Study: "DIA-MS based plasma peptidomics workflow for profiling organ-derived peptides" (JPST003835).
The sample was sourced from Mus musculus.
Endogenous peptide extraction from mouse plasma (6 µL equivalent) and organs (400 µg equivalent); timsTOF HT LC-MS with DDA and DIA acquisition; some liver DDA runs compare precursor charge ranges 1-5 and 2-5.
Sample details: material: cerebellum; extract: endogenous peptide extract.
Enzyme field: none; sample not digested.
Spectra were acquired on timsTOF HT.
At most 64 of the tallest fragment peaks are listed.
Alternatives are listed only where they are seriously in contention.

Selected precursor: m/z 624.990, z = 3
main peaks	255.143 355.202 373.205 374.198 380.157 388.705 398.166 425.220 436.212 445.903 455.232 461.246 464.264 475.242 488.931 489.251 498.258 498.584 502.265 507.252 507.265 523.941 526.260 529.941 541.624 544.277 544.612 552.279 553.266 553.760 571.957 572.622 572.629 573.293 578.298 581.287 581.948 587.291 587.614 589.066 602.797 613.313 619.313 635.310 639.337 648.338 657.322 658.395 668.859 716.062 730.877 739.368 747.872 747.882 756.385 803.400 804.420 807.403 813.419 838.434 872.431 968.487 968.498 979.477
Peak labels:
  526.260 y4
  838.434 y7 +SPK
  648.338 y12(2+)
  747.882 y14(2+) +QA
  541.624 y15(3+) +K
  507.252 b4
  578.298 b5 +A
  635.310 b6 +G
  807.403 b15(2+)
  475.242 y8-18(2+)
  639.337 y12-18(2+)
  739.368 y14-17(2+)
  803.400 y15-17(2+)
  489.251 b4-18
  553.266 b11-17(2+)
  619.313 p-17(3+)
Leading candidate: SYKQAGGTIESPKEHQL (confidence 0.90)
Modified residues: none
Chemical formula: C81H129N23O28
Calculated monoisotopic mass: 1871.9377 Da
Matched intensity: 30%
Backbone bonds with an ion: 8 of 16
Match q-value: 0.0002
Protein: Protocadherin 9 (Pcdh9, F8VPK8)
Species: Mus musculus
Precursor neutral mass: 1871.948 Da